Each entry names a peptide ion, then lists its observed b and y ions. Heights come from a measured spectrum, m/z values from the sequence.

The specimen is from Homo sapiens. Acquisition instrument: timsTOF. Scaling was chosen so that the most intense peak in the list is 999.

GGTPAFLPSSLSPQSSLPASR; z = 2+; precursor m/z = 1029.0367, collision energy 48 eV
- 430.2408 [486] [y(4)]
- 531.2562 [752] [b(6)]
- 543.3250 [521] [y(5)]
- 630.3569 [371] [y(6)]
- 644.3402 [955] [b(7)]
- 741.3930 [300] [b(8)]
- 942.5003 [699] [y(9)]
- 1028.5411 [999] [b(11)]
- 1029.5323 [230] [y(10)]
- 1115.5731 [336] [b(12)]
- 1142.6165 [548] [y(11)]
- 1316.6804 [707] [y(13)]
- 1413.7333 [88] [y(14)]
- 1526.8173 [97] [y(15)]

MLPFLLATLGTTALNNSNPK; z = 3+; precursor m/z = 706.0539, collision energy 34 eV
- 530.2751 [871] [y(10) 2+]
- 615.3279 [627] [y(12) 2+]
- 665.8517 [726] [y(13) 2+]
- 814.4543 [999] [y(16) 2+]
- 887.5059 [645] [b(8)]
- 958.4952 [772] [y(9)]
- 1057.6115 [518] [b(10)]
- 1059.5430 [708] [y(10)]

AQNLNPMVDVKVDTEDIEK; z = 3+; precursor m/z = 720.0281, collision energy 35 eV
- 314.1459 [428] [b(3)]
- 389.2395 [323] [y(3)]
- 425.1954 [238] [y(7) 2+]
- 504.2664 [190] [y(4)]
- 538.7772 [847] [y(9) 2+]
- 541.2729 [733] [b(5)]
- 588.3113 [799] [y(10) 2+]
- 638.3256 [419] [b(6)]
- 760.8793 [695] [y(13) 2+]
- 769.3661 [380] [b(7)]
- 809.4056 [999] [y(14) 2+]
- 866.4271 [428] [y(15) 2+]
- 868.4346 [495] [b(8)]
- 922.9691 [561] [y(16) 2+]
- 948.4520 [599] [y(8)]
- 979.9906 [932] [y(17) 2+]
- 1076.5470 [580] [y(9)]
- 1175.6154 [523] [y(10)]
- 1520.7512 [190] [y(13)]

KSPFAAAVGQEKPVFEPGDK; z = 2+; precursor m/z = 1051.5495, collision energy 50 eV
- 416.2140 [90] [y(4)]
- 602.3297 [999] [b(6)]
- 772.4352 [567] [b(8)]
- 888.4462 [486] [y(8)]
- 1145.5837 [603] [y(10)]
- 1557.8424 [81] [b(15)]

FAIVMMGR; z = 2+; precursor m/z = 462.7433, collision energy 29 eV
- 219.1128 [355] [b(2)]
- 332.1969 [43] [b(3)]
- 363.1809 [497] [y(3)]
- 494.2214 [696] [y(4)]
- 593.2898 [999] [y(5)]
- 706.3738 [668] [y(6)]
- 777.4109 [303] [y(7)]

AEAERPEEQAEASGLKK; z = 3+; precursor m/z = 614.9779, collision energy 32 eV
- 201.0870 [390] [b(2)]
- 272.1241 [419] [b(3)]
- 275.2078 [614] [y(2)]
- 279.1375 [634] [b(5) 2+]
- 388.2918 [224] [y(3)]
- 445.3133 [385] [y(4)]
- 456.7065 [770] [b(8) 2+]
- 466.2640 [853] [y(9) 2+]
- 520.7358 [507] [b(9) 2+]
- 532.3453 [599] [y(5)]
- 556.2543 [478] [b(10) 2+]
- 557.2678 [653] [b(5)]
- 595.3066 [331] [y(11) 2+]
- 603.3824 [999] [y(6)]
- 620.7756 [702] [b(11) 2+]
- 643.8329 [356] [y(12) 2+]
- 654.3206 [161] [b(6)]
- 721.8835 [619] [y(13) 2+]
- 728.3210 [448] [b(14) 2+]
- 732.4250 [639] [y(7)]
- 783.3632 [414] [b(7)]
- 786.4048 [239] [y(14) 2+]
- 803.4622 [487] [y(8)]
- 821.9234 [707] [y(15) 2+]
- 886.4447 [297] [y(16) 2+]
- 912.4058 [478] [b(8)]
- 931.5208 [214] [y(9)]
- 1040.4644 [302] [b(9)]
- 1060.5634 [200] [y(10)]
- 1111.5015 [210] [b(10)]

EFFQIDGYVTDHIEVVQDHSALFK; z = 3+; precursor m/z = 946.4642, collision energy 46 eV
- 407.2653 [285] [y(3)]
- 424.1867 [721] [b(3)]
- 478.3024 [396] [y(4)]
- 552.2453 [476] [b(4)]
- 565.3344 [452] [y(5)]
- 665.3293 [690] [b(5)]
- 817.4203 [516] [y(7)]
- 869.9416 [738] [y(15) 2+]
- 919.4758 [611] [y(16) 2+]
- 945.4789 [531] [y(8)]
- 946.9569 [611] [b(16) 2+]
- 1029.5182 [999] [y(18) 2+]
- 1044.5472 [95] [y(9)]
- 1087.0316 [79] [y(19) 2+]
- 1143.5737 [975] [y(20) 2+]
- 1143.6157 [254] [y(10)]
- 1207.6030 [333] [y(21) 2+]
- 1281.1372 [333] [y(22) 2+]